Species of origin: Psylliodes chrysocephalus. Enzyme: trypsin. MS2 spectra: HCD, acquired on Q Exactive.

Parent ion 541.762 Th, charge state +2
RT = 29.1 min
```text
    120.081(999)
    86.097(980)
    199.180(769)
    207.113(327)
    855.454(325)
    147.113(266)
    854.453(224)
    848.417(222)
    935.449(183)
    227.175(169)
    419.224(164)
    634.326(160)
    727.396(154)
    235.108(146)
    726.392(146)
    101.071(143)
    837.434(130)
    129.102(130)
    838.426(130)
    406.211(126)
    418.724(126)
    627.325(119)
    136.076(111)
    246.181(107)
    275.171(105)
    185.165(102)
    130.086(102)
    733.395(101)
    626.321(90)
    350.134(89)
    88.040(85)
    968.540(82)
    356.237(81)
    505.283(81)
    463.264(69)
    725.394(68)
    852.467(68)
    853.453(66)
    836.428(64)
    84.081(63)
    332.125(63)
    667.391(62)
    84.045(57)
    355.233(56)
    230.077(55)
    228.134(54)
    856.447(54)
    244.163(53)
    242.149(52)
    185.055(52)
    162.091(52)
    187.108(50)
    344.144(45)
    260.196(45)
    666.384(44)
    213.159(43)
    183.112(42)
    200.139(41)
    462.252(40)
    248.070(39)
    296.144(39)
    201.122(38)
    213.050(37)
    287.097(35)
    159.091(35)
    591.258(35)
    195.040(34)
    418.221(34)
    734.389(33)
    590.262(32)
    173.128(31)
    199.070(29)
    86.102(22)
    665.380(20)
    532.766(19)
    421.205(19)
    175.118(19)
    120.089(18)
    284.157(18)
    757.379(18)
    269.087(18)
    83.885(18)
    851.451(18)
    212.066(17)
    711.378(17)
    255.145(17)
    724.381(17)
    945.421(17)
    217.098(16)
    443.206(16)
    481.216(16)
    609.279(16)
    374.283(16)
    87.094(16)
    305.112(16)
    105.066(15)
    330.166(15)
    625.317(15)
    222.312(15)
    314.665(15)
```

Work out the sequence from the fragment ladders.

Precursor m/z 541.762 at 2+ works out to 1081.509 Da neutral mass.

y series, C-terminal residue first, counted from water plus a proton (19.018):
y1 147.113: +128.095 = K
y? 275.171: +128.058 = possibly Q, or A + G (order not shown)
y? 406.211: +131.040 = M
y? 505.283: +99.072 = V
y? 634.326: +129.043 = E
y? 733.395: +99.069 = V
y? 848.417: +115.022 = D
y? 935.449: +87.032 = S
The gap from the last y ion to the whole peptide (MH+) is 147.07, which corresponds to F

Series: b; read from: N-terminus; start: a proton (1.007):
b2 235.108: +234.101 = possibly A + Y, or F + S, or H + P (order not shown)
b3 350.134: +115.026 = D

These singly charged ions give only part of the sequence: FSDVEVM[128.058]K.

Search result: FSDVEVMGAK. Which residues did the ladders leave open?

Gap 128.058 -> GA (128.059)
The peptide's calculated mass is 1081.511 Da.

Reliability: secure, 99%
Annotated peaks: immonium E-H2O (84.045), immonium K-NH3 (84.081), immonium D (88.040), immonium F (120.081), y1-H2O (129.102), y1-NH3 (130.086), y1 (147.113), y2-H2O (200.139), y2-NH3 (201.122), a2 (207.113), b2-H2O (217.098), b2 (235.108), y3 (275.171), b3-H2O (332.125), DVE internal (344.144), b3 (350.134), y4 (406.211), y5 (505.283), y6 (634.326), y7 (733.395), y8 (848.417), y9 (935.449)